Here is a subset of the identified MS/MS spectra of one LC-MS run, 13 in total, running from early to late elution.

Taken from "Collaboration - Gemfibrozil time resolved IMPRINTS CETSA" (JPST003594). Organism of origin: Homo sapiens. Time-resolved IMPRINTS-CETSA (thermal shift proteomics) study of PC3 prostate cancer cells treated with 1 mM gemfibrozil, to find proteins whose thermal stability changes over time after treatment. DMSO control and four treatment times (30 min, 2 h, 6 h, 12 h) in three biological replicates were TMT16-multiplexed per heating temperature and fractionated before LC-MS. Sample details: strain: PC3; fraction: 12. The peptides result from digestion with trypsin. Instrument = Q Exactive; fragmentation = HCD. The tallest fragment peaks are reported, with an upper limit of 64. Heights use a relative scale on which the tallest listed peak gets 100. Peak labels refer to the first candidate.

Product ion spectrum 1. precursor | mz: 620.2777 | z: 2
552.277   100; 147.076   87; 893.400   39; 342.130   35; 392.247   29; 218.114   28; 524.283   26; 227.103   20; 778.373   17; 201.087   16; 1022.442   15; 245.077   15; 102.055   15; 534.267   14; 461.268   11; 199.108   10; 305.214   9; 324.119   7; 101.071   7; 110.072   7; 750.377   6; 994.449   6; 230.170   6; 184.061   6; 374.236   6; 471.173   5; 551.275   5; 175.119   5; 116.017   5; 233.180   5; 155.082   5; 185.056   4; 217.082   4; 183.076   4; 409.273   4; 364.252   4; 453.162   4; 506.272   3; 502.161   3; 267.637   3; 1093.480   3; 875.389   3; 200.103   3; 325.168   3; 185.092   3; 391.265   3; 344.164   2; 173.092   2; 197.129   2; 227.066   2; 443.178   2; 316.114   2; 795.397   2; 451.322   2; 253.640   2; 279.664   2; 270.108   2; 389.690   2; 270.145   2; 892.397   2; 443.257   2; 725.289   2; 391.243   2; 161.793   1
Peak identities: 552.277 (b2), 147.076 (y1), 893.400 (b5), 342.130 (int. PED), 392.247 (b1), 218.114 (y2), 524.283 (a2), 227.103 (int. PE), 778.373 (b4), 201.087 (y2-NH3), 1022.442 (b6), 245.077 (int. ED), 102.055 (imm. E), 534.267 (b2-H2O), 199.108 (int. PE-CO), 305.214 (intact tag), 324.119 (int. PED-H2O), 101.071 (imm. Q), 750.377 (a4), 994.449 (a6), 471.173 (int. PEDE), 217.082 (int. ED-CO), 364.252 (a1), 502.161 (int. C(cam)PED), 1093.480 (b7), 875.389 (b5-H2O), 200.103 (y2-H2O), 227.066 (int. ED-H2O), 316.114 (int. DEA)
Possible sequences:
- (tmtpro)-SC(cam)PEDEAQ, probability 99%
Explained intensity: 82%

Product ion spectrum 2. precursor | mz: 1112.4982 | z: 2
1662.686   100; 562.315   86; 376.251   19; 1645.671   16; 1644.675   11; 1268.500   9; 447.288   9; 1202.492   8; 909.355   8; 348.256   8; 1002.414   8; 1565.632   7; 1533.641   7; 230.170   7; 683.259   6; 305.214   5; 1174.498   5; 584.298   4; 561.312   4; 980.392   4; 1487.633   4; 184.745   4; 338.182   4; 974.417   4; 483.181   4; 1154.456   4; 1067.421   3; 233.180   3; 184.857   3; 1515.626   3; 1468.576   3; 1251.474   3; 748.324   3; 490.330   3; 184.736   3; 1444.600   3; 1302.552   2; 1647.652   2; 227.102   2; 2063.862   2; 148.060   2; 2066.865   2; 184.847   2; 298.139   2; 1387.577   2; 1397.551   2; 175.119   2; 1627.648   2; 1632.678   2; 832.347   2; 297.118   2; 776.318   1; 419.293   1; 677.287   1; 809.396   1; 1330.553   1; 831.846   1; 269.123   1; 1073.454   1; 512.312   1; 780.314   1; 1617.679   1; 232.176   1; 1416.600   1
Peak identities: 1662.686 (y17), 562.315 (b3), 376.251 (b1), 1645.671 (y17-NH3), 1644.675 (y17-H2O), 1268.500 (y13), 447.288 (b2), 909.355 (y9), 348.256 (a1), 1565.632 (y16), 683.259 (y7), 305.214 (intact tag), 980.392 (y10), 1154.456 (y12), 1067.421 (y11), 1468.576 (y15), 1251.474 (y13-NH3), 227.102 (int. PE), 148.060 (y1), 298.139 (int. PAE), 1397.551 (y14), 419.293 (a2)
Possible sequences:
- (tmtpro)-AADPPAENSSAPEAEQGGAE with a sodium ion in place of a proton (+21.982 Da); the site is not settled, probability 90%

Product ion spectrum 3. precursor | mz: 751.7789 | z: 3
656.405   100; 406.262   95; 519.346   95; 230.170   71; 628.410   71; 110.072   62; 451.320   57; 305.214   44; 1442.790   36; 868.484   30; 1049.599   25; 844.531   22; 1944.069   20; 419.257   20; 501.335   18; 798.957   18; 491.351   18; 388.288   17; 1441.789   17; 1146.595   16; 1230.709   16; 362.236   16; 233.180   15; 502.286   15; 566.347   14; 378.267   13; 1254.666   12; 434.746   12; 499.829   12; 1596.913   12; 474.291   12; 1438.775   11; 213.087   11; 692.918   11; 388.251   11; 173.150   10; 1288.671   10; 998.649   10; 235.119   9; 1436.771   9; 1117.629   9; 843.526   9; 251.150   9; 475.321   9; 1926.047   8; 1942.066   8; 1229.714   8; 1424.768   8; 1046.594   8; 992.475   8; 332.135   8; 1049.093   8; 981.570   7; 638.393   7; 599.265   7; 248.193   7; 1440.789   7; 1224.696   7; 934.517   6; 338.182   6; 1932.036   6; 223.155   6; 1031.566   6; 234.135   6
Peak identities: 656.405 (b3), 406.262 (b1), 519.346 (b2), 628.410 (a3), 110.072 (imm. H), 451.320 (y1), 305.214 (intact tag), 868.484 (b5), 501.335 (b2-H2O), 798.957 (y9++), 491.351 (a2), 566.347 (y2), 378.267 (a1), 1254.666 (b9), 434.746 (b5++), 499.829 (y3++), 1596.913 (y9), 213.087 (int. PD), 692.918 (y7++), 998.649 (y3), 235.119 (int. HP), 251.150 (int. LH), 981.570 (b6), 638.393 (b3-H2O), 599.265 (int. PDLGTD), 223.155 (int. LH-CO)
Possible sequences:
- (tmtpro)-TLHPDLGTDK(tmtpro)DK(tmtpro) via the M+1 peak, probability 90%
Explained intensity: 60%

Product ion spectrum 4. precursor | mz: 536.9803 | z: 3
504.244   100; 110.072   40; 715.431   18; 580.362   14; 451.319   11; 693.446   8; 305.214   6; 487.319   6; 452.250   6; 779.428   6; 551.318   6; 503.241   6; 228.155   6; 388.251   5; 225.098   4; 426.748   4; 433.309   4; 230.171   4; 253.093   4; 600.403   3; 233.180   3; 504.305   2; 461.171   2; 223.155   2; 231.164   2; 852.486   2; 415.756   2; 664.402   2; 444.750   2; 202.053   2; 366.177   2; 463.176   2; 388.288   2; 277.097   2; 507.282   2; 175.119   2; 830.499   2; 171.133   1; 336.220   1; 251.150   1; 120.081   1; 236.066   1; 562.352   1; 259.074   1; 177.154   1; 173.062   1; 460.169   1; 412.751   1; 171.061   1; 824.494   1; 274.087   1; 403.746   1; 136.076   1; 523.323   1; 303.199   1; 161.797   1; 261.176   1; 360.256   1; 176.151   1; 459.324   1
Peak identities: 110.072 (imm. H), 715.431 (b4-CH4SO), 580.362 (y2), 451.319 (y1), 693.446 (y3), 305.214 (intact tag), 487.319 (b2-CH4SO), 452.250 (b1), 779.428 (b4), 551.318 (b2), 433.309 (y1-H2O), 600.403 (b3-CH4SO), 852.486 (b5-CH4SO), 415.756 (y4++), 664.402 (b3), 366.177 (int. IN(deam)H), 830.499 (y4), 562.352 (y2-H2O), 523.323 (a2)
Possible sequences:
- (tmtpro)-M(ox)VIN(deam)HLEK(tmtpro), probability 99%
Explained intensity: 44%

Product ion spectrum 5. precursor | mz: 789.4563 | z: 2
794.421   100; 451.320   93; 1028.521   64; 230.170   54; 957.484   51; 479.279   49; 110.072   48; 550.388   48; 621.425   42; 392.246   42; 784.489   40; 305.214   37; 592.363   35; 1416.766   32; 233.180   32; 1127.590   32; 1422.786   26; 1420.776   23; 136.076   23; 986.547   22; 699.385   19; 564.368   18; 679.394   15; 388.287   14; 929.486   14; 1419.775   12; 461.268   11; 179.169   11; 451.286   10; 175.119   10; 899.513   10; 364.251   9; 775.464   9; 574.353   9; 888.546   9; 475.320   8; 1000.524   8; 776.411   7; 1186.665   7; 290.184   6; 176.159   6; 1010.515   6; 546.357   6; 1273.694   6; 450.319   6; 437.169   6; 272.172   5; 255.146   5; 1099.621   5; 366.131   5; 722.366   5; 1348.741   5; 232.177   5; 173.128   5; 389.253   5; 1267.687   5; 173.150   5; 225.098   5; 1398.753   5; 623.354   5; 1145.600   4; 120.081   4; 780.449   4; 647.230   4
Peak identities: 794.421 (b5), 451.320 (y1), 1028.521 (b7), 957.484 (b6), 479.279 (b2), 550.388 (y2), 621.425 (y3), 392.246 (b1), 784.489 (y4), 305.214 (intact tag), 592.363 (b3), 1127.590 (b8), 136.076 (imm. Y), 986.547 (y6), 564.368 (a3), 679.394 (b4), 929.486 (a6), 461.268 (b2-H2O), 451.286 (a2), 899.513 (y5), 364.251 (a1), 574.353 (b3-H2O), 1000.524 (a7), 776.411 (b5-H2O), 1186.665 (y8), 1010.515 (b7-H2O), 437.169 (int. SDYA), 366.131 (int. SDY), 780.449 (prec-H2O++)
Possible sequences:
- (tmtpro)-SSISDYAVK(tmtpro), probability 99%
Explained intensity: 66%

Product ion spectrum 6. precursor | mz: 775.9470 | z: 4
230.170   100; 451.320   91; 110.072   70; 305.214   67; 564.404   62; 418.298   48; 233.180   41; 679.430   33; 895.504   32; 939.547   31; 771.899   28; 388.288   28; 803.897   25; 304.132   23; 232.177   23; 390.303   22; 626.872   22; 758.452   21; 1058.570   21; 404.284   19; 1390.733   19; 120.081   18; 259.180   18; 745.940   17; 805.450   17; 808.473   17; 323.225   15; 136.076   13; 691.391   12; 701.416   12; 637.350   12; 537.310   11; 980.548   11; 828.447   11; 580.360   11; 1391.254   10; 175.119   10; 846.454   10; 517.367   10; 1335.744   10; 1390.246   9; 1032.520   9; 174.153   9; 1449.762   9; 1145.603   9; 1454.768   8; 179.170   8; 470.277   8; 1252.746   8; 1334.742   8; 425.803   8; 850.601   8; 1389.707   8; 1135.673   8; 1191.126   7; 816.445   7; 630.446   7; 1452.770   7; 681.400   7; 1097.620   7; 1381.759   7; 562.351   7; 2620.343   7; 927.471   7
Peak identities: 451.320 (y1), 305.214 (intact tag), 564.404 (y2), 418.298 (b1), 679.430 (y3), 895.504 (y5), 390.303 (a1), 626.872 (b6++), 1058.570 (y6), 745.940 (y7++), 805.450 (b9++), 808.473 (y4), 136.076 (imm. Y), 691.391 (b7++), 1252.746 (b6), 425.803 (b2++), 850.601 (b2), 681.400 (b10+++)
Possible sequences:
- (tmtpro)-LK(tmtpro)GTEDELDK(tmtpro)YSEDLK(tmtpro) via the M+1 peak, probability 99%
Explained intensity: 40%

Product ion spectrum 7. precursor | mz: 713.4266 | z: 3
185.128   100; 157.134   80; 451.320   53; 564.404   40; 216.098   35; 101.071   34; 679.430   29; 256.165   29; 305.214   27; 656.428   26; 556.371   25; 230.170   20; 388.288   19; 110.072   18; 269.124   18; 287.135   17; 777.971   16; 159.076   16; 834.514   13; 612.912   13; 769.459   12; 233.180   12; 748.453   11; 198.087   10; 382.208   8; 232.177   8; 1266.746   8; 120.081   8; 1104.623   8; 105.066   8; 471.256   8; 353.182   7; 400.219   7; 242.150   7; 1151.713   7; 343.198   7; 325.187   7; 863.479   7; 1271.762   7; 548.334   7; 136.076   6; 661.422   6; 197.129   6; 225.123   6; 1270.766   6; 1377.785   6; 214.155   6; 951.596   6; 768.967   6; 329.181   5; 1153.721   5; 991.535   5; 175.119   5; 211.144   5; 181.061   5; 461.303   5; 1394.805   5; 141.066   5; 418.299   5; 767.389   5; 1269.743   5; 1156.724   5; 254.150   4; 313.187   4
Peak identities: 185.128 (b2), 157.134 (a2), 451.320 (y1), 564.404 (y2), 216.098 (int. SQ), 101.071 (imm. Q), 679.430 (y3), 256.165 (b3), 305.214 (intact tag), 656.428 (y6++), 556.371 (y4++), 269.124 (int. ASQ-H2O), 287.135 (int. ASQ), 777.971 (y8++), 159.076 (int. AS), 834.514 (y9++), 612.912 (y5++), 769.459 (y8-NH3++), 748.453 (int. DSLK(tmtpro)), 198.087 (int. SQ-H2O), 471.256 (b5), 400.219 (int. LASQ), 242.150 (int. QL), 343.198 (b4), 325.187 (b4-H2O), 548.334 (int. K(tmtpro)D), 661.422 (y3-H2O), 214.155 (int. QL-CO), 768.967 (y8-H2O++), 329.181 (int. SQL), 141.066 (int. AS-H2O)
Possible sequences:
- ALASQLQDSLK(tmtpro)DLK(tmtpro), probability 99%
Explained intensity: 73%

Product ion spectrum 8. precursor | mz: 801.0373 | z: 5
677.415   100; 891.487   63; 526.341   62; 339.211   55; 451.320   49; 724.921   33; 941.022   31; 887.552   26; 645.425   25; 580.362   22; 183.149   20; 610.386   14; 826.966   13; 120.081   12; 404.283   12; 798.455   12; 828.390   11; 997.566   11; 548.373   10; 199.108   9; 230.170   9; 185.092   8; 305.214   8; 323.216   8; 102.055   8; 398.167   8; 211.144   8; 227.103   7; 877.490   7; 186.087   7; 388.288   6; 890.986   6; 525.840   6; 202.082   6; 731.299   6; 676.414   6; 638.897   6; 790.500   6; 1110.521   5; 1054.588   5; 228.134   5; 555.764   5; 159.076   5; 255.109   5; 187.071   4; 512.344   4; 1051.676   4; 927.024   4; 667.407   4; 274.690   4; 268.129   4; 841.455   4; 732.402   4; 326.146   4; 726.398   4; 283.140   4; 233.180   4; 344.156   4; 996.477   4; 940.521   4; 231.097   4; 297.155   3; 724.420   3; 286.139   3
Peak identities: 677.415 (y3), 891.487 (b13++), 526.341 (b5++), 339.211 (y3++), 451.320 (y1), 724.921 (b10++), 941.022 (b14++), 887.552 (y5), 580.362 (y2), 183.149 (int. PL-CO), 610.386 (b7++), 826.966 (b12++), 120.081 (imm. F), 404.283 (b1), 798.455 (b11++), 997.566 (b15++), 199.108 (int. EP-CO), 305.214 (intact tag), 102.055 (imm. E), 398.167 (int. PAGGD), 211.144 (int. PL), 227.103 (int. EP), 186.087 (int. AN), 202.082 (int. NS), 638.897 (b8++), 790.500 (y4), 1054.588 (b16++), 228.134 (int. LN), 159.076 (int. GT), 187.071 (int. GE), 1051.676 (b5), 667.407 (b9++), 268.129 (int. GEV-H2O), 283.140 (int. PAGG), 344.156 (int. NSAA), 231.097 (int. TE), 286.139 (int. GEV)
Possible sequences:
- (tmtpro)-VGGTK(tmtpro)PAGGDFGEVLNSAANASATTTEPLPEK(tmtpro) via the M+2 peak, probability 98%
Explained intensity: 79%

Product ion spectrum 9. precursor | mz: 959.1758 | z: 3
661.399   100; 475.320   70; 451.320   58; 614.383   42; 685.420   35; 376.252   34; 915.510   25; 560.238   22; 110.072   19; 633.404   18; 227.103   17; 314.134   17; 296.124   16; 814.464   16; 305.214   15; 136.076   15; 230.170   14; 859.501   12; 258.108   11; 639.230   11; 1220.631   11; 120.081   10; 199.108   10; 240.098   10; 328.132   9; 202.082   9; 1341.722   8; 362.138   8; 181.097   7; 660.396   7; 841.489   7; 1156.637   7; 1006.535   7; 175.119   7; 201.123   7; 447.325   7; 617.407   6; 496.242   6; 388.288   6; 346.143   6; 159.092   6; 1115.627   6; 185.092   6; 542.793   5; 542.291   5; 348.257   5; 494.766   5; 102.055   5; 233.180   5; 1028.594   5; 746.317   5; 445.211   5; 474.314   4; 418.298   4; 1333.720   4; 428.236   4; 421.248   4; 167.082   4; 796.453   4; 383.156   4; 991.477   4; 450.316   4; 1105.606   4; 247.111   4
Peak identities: 661.399 (b3), 475.320 (b2), 451.320 (y1), 614.383 (y2), 685.420 (y3), 376.252 (b1), 915.510 (y5), 560.238 (int. PTM(ox)VD), 633.404 (a3), 227.103 (int. PE), 314.134 (int. SPE), 296.124 (int. SPE-H2O), 814.464 (y4), 305.214 (intact tag), 136.076 (imm. Y), 859.501 (b5), 1220.631 (b8), 199.108 (int. PT), 328.132 (int. PTM(ox)-H2O), 202.082 (int. NS), 1341.722 (y9), 362.138 (int. M(ox)VD), 181.097 (int. PT-H2O), 841.489 (b5-H2O), 1156.637 (b8-CH4SO), 1006.535 (b6), 201.123 (int. SL), 447.325 (a2), 346.143 (int. PTM(ox)), 159.092 (imm. W), 1115.627 (y7), 185.092 (int. SP), 348.257 (a1), 102.055 (imm. E), 1028.594 (y6), 445.211 (int. PTM(ox)V), 1333.720 (b9), 167.082 (int. SP-H2O), 796.453 (y4-H2O), 1105.606 (b7), 247.111 (int. M(ox)V)
Possible sequences:
- (tmtpro)-AVWPTM(ox)VDINSPESLTEAYK(tmtpro), probability 99%
Explained intensity: 80%

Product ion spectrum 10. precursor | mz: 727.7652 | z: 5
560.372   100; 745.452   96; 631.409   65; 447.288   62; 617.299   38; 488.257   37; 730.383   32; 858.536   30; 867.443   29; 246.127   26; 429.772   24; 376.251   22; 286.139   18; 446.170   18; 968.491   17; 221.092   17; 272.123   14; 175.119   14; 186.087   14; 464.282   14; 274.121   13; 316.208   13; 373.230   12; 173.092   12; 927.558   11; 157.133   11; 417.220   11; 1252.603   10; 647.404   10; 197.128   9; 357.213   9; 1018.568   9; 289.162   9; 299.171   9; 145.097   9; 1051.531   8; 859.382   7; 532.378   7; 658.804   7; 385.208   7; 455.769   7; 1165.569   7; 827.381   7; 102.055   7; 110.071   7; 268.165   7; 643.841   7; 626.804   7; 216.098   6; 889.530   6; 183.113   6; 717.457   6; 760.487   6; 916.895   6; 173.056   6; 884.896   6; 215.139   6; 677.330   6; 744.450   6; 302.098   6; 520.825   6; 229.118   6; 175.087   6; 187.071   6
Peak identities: 560.372 (b3), 745.452 (b5), 631.409 (b4), 447.288 (b2), 617.299 (y5), 488.257 (y4), 730.383 (y6), 858.536 (b6), 867.443 (y7), 246.127 (int. LC(cam)-CO), 376.251 (b1), 286.139 (int. IGD), 446.170 (int. C(cam)IGD), 968.491 (y8), 272.123 (int. GDV), 175.119 (y1), 186.087 (int. AN), 274.121 (int. LC(cam)), 173.092 (int. TA), 417.220 (y3), 1252.603 (y11-CH4SO), 197.128 (int. IT-H2O), 1018.568 (b7), 289.162 (y2), 299.171 (int. LAN), 145.097 (int. TA-CO), 1051.531 (y9-CH4SO), 859.382 (y15++), 532.378 (a3), 658.804 (y11++), 385.208 (int. IGDV), 1165.569 (y10-CH4SO), 827.381 (y15-CH4SO++), 102.055 (imm. E), 110.071 (imm. H), 626.804 (y11-CH4SO++), 216.098 (int. NT), 717.457 (a5), 916.895 (y16++), 173.056 (int. GD), 884.896 (y16-CH4SO++), 215.139 (int. IT), 302.098 (int. DGE), 229.118 (int. ID), 187.071 (int. GE)
Possible sequences:
- (tmtpro)-AALANLC(cam)IGDVITAIDGENTSNM(ox)THLEAQNR via the M+2 peak, probability 99%
Explained intensity: 82%

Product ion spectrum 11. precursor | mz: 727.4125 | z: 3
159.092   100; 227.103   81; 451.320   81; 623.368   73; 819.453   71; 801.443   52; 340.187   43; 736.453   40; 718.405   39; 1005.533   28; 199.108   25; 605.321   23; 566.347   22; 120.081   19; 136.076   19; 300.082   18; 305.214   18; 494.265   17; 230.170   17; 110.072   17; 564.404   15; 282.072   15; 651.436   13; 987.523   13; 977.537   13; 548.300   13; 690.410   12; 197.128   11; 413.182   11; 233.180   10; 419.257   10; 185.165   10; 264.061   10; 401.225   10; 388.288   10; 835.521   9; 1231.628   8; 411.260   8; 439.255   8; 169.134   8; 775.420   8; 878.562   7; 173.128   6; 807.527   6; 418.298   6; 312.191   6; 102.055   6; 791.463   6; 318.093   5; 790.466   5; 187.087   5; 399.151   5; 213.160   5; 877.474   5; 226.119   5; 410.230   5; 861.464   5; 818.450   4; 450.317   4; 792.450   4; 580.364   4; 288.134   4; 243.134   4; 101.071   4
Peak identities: 159.092 (imm. W), 227.103 (int. PE), 451.320 (y1), 623.368 (y3), 819.453 (b5), 801.443 (b5-H2O), 340.187 (int. PEL), 736.453 (y4), 718.405 (b4), 1005.533 (b6), 199.108 (int. PE-CO), 605.321 (b3), 566.347 (y2), 305.214 (intact tag), 987.523 (b6-H2O), 977.537 (a6), 548.300 (b2), 690.410 (a4), 413.182 (int. WPE), 419.257 (b1), 185.165 (int. LV-CO), 835.521 (y5), 1231.628 (b8), 439.255 (int. PELV), 312.191 (y3++), 102.055 (imm. E), 791.463 (a5), 213.160 (int. LV), 288.134 (int. TW), 243.134 (int. EL)
Possible sequences:
- (tmtpro)-NEGLTWPELVIGDK(tmtpro) via the M+1 peak, probability 99%
Explained intensity: 73%

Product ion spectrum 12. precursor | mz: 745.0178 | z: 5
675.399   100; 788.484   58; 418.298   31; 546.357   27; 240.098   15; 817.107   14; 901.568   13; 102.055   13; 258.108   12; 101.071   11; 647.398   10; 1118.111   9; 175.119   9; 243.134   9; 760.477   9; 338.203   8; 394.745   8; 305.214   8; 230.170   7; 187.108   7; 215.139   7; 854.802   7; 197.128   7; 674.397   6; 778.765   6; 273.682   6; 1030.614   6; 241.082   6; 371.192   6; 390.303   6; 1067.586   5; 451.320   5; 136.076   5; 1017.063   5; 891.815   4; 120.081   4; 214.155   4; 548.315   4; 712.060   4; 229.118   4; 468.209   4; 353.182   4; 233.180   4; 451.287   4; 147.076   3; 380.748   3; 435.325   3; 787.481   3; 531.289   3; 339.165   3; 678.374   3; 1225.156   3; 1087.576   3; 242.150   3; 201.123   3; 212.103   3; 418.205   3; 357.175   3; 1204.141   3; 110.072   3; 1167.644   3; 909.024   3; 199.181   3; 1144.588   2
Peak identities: 675.399 (b3), 788.484 (b4), 418.298 (b1), 546.357 (b2), 240.098 (int. QE-H2O), 817.107 (y15+++), 901.568 (b5), 102.055 (imm. E), 258.108 (int. QE), 101.071 (imm. Q), 1118.111 (y13++), 175.119 (y1), 243.134 (int. EI), 305.214 (intact tag), 215.139 (int. EI-CO), 854.802 (y16+++), 778.765 (y14+++), 1030.614 (b6), 371.192 (int. QEI), 390.303 (a1), 1067.586 (y12++), 136.076 (imm. Y), 1017.063 (y11++), 214.155 (int. QL-CO), 712.060 (y12+++), 229.118 (int. LD), 353.182 (int. QEI-H2O), 531.289 (y4), 678.374 (y11+++), 1225.156 (y15++), 242.150 (int. QL), 201.123 (int. VT), 418.205 (y3), 357.175 (int. QLD), 1167.644 (y14++), 909.024 (y9++)
Possible sequences:
- (tmtpro)-IQEIIEQLDVTTSEYEK(tmtpro)EK(tmtpro)LNER via the M+1 peak, probability 99%
Explained intensity: 76%

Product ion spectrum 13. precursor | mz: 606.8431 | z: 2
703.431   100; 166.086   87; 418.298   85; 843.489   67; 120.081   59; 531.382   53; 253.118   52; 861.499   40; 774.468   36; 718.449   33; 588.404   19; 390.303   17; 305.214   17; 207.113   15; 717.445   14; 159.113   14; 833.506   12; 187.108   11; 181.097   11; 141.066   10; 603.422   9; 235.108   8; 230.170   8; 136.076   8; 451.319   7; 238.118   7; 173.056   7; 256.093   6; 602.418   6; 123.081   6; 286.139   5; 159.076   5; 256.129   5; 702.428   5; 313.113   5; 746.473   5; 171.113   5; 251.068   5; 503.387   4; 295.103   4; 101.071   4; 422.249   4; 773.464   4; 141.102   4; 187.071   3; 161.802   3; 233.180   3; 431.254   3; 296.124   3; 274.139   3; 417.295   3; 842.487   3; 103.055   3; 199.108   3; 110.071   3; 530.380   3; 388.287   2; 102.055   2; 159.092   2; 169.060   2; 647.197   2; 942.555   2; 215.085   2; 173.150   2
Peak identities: 703.431 (b4), 166.086 (y1), 418.298 (b1), 843.489 (b6-H2O), 120.081 (imm. F), 531.382 (b2), 253.118 (y2), 861.499 (b6), 774.468 (b5), 588.404 (b3), 390.303 (a1), 305.214 (intact tag), 159.113 (int. SV-CO), 833.506 (a6), 187.108 (int. SV), 141.066 (int. AS-H2O), 235.108 (y2-H2O), 173.056 (int. GD), 286.139 (int. LGD), 159.076 (int. AS), 256.129 (int. SVS-H2O), 746.473 (a5), 171.113 (int. LG), 503.387 (a2), 187.071 (int. DA), 274.139 (int. SVS), 942.555 (b7-H2O)
Possible sequences:
- (tmtpro)-LLGDASVSF, probability 99%
Explained intensity: 78%